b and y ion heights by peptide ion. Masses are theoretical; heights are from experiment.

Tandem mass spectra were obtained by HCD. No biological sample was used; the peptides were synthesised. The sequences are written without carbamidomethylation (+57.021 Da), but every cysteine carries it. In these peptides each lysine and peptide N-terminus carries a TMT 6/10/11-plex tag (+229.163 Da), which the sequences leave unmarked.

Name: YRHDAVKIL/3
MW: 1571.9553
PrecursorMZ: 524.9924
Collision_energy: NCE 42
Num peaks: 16
132.102 4 y1
245.186 4 y2
275.171 15 b2²⁺
343.700 7 b3²⁺
401.214 100 b4²⁺
436.732 17 b5²⁺
486.267 15 b6²⁺
549.335 14 b2
602.444 33 y3
701.512 14 y4
772.549 34 y5
801.421 14 b4
872.458 9 b5
887.576 8 y6
971.526 11 b6
1024.635 7 y7

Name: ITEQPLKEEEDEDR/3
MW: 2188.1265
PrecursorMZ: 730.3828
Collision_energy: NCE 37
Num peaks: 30
175.119 100 y1
290.146 51 y2
343.254 38 b1
419.188 57 y3
444.302 15 b2
534.215 14 y4
573.345 33 b3
634.903 15 b7²⁺
639.804 5 y8²⁺
663.258 9 y5
696.346 1 y9²⁺
699.424 12 b8²⁺
701.403 34 b4
744.873 21 y10²⁺
763.945 9 b9²⁺
792.301 9 y6
798.456 2 b5
808.902 6 y11²⁺
828.466 6 b10²⁺
873.423 4 y12²⁺
885.980 24 b11²⁺
911.540 4 b6
921.343 7 y7
923.947 17 y13²⁺
950.501 9 b12²⁺
1008.015 19 b13²⁺
1278.601 3 y8
1391.685 1 y9
1488.738 5 y10
1616.797 1 y11

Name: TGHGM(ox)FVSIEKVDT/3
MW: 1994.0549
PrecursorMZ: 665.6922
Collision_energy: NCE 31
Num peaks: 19
263.153 7 b3²⁺
291.664 24 b4²⁺
365.181 100 b5²⁺
388.239 2 b2
438.715 93 b6²⁺
488.250 35 b7²⁺
525.298 13 b3
531.766 20 b8²⁺
582.320 7 b4
652.829 4 b10²⁺
691.419 17 y4
729.355 4 b5
820.461 28 y5
876.424 2 b6
933.545 13 y6
975.492 2 b7
1020.577 46 y7
1119.646 7 y8
1266.714 2 y9

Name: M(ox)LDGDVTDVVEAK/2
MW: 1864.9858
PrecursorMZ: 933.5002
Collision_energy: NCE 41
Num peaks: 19
376.276 85 y1
377.206 21 b1
447.313 100 y2
490.290 3 b2
576.355 64 y3
605.317 7 b3
662.338 2 b4
675.424 38 y4
774.492 46 y5
777.365 13 b5
876.433 2 b6
889.519 22 y6
990.567 16 y7
1089.635 14 y8
1092.508 8 b8
1204.662 1 y9
1261.684 12 y10
1376.711 4 y11
1489.795 3 y12

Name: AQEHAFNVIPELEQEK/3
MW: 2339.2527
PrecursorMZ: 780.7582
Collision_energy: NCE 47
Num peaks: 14
301.207 25 b1
348.187 79 b4²⁺
376.276 10 y1
383.706 16 b5²⁺
429.266 44 b2
457.240 2 b6²⁺
505.318 5 y2
514.262 1 b7²⁺
558.308 100 b3
633.377 3 y3
695.367 13 b4
762.419 1 y4
766.405 4 b5
1027.516 1 b7